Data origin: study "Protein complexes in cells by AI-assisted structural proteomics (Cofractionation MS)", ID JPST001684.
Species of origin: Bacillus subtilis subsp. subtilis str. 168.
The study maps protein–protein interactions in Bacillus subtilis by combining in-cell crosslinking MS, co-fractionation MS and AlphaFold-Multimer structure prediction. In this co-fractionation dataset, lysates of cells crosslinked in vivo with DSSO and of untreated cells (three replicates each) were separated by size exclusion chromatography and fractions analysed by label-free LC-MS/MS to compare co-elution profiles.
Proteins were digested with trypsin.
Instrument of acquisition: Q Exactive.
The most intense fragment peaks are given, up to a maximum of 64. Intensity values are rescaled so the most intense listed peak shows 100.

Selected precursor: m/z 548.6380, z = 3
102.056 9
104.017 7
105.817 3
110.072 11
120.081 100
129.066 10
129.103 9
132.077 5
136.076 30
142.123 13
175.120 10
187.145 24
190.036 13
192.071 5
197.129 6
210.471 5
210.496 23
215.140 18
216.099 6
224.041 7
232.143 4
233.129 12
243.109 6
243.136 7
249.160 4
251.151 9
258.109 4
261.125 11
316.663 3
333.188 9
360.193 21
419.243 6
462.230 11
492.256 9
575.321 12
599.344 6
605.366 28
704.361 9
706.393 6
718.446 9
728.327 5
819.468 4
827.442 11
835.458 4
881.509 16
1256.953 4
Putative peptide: ERLSLVELELETGR, good, 90%
Mods: none; Mass error: +1.9 ppm; Matched intensity: 13%; Bonds covered: 7 of 13; Protein: Uncharacterized RNA pseudouridine synthase YhcT (yhcT, P54604); Position in protein: 221-234; Organism: Bacillus subtilis; Order not shown by the fragments: E1-L5, V6-L8
What each peak is:
102.056 9 a1
104.017 7 n/a
105.817 3 n/a
110.072 11 n/a
120.081 100 n/a
129.066 10 n/a
129.103 9 n/a
132.077 5 n/a
136.076 30 n/a
142.123 13 n/a
175.120 10 y1
187.145 24 n/a
190.036 13 n/a
192.071 5 n/a
197.129 6 n/a
210.471 5 n/a
210.496 23 n/a
215.140 18 n/a
216.099 6 n/a
224.041 7 n/a
232.143 4 y2
233.129 12 n/a
243.109 6 n/a
243.136 7 n/a
249.160 4 n/a
251.151 9 n/a
258.109 4 n/a
261.125 11 n/a
316.663 3 n/a
333.188 9 y3
360.193 21 n/a
419.243 6 n/a
462.230 11 y4
492.256 9 n/a
575.321 12 y5
599.344 6 b5
605.366 28 n/a
704.361 9 y6
706.393 6 n/a
718.446 9 n/a
728.327 5 n/a
819.468 4 n/a
827.442 11 n/a
835.458 4 n/a
881.509 16 n/a
1256.953 4 n/a